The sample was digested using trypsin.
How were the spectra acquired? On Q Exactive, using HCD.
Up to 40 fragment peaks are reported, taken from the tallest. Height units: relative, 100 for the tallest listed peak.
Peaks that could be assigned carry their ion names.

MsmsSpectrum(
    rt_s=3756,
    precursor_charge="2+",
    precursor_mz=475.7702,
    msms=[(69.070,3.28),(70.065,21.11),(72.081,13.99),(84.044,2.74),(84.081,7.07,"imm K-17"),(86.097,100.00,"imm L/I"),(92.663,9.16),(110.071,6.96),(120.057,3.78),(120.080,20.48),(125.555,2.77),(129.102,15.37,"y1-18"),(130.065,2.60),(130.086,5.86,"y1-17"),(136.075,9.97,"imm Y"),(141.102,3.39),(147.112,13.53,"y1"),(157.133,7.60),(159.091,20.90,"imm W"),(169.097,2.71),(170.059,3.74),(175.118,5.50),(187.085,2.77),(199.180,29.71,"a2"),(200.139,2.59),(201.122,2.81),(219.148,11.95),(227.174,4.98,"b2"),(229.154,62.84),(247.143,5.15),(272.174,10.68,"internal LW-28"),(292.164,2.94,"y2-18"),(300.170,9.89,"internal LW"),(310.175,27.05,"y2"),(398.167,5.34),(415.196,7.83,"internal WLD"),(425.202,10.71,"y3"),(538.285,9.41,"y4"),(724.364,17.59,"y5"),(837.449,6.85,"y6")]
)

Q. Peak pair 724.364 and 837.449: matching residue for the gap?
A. It works out to 113.085, which fits leucine or isoleucine (L/I) (residue mass 113.084).

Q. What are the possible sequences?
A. ILWLDYK - very strong

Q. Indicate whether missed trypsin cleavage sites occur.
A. No.

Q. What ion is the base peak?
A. The identity of the m/z 86.097 peak is imm L/I: the immonium ion of leucine or isoleucine.

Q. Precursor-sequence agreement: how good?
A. The theoretical m/z is 475.7709, which gives an error of -1.5 ppm.

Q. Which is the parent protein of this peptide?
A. Pyruvate kinase PKM (PKM, P14618), residues 156 to 162.